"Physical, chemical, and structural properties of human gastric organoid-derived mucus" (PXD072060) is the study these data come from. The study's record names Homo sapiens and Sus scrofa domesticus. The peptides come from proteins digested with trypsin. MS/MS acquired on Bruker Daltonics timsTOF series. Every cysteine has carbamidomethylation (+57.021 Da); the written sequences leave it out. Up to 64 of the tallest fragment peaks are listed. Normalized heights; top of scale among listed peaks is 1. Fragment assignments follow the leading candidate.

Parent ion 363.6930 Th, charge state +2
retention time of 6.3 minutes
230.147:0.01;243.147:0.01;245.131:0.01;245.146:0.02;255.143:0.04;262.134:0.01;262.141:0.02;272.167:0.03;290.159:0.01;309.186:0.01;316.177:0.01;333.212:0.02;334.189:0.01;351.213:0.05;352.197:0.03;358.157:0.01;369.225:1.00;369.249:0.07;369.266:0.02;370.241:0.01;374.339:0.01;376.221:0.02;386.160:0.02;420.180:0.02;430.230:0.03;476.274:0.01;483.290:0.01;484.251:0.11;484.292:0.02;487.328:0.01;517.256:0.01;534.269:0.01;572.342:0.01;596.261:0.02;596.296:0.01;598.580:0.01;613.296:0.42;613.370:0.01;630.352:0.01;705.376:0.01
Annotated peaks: 613.30 is y6, 596.26 is y6-NH3
Candidate: LAPNSPQ
Probability correct: 0.60
Competing matches: n/a